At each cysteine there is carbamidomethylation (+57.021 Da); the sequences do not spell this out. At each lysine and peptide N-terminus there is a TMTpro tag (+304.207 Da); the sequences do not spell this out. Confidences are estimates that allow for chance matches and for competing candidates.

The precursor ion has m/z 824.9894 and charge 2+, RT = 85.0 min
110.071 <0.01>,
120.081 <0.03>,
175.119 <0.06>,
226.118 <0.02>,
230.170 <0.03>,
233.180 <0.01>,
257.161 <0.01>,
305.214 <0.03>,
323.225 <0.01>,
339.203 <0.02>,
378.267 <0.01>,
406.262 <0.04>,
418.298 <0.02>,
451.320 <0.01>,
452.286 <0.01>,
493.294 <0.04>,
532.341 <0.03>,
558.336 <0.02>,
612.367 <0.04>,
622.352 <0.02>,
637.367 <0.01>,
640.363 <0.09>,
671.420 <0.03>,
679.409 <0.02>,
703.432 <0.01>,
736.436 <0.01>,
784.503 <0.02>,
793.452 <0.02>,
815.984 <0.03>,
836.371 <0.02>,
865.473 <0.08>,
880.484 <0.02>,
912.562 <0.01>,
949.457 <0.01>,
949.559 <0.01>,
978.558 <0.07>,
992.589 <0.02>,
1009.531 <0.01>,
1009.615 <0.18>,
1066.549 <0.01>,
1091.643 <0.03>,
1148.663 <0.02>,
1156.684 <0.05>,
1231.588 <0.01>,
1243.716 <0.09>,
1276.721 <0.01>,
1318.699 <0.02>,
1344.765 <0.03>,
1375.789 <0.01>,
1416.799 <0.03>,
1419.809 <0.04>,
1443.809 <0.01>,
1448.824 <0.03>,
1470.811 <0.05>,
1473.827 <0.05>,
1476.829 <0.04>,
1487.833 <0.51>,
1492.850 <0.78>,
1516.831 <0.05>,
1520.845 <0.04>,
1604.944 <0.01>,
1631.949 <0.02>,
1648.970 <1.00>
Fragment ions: 175.119 y1, 558.336 y5, 671.420 y6, 784.503 y7, 912.562 y8, 1009.615 y9, 1156.684 y10, 1243.716 y11, 406.262 b1, 493.294 b2, 640.363 b3, 865.473 b5, 978.558 b6, 1091.643 b7, 1148.663 b8, 1276.721 b9, 1375.789 b10, 257.161 y2-NH3, 992.589 y9-NH3, 378.267 a1, 612.367 a3, 815.984 parent-H2O^2, 1648.970 parent, 339.203 int. PQI, 452.286 int. PQIL, 637.367 int. PQILGQ, 120.081 immonium F, 305.214 tag ion
Peptide candidates:
#1 TSFPQILGQVVR [near certain, 99%]
Elemental formula: C69[13C]7H126N18[15N]2O20 | Theoretical neutral mass: 1647.9633 Da | Matched intensity: 50% | Cleavages seen: 11 of 11 | Taxon: Rattus norvegicus | Order not shown by the fragments: none

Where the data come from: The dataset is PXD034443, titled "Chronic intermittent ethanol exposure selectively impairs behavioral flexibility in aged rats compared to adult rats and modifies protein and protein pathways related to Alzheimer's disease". The sample was obtained from Rattus norvegicus. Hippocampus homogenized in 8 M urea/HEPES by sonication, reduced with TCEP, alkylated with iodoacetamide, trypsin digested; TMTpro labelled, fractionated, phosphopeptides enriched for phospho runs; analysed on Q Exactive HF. Experimental condition: material: hippocampus; time: young adult (8 weeks old at start); tmt mix: ethanol gavage and water gavage rats; fraction: 17. Enzyme: trypsin. Spectra from Q Exactive HF.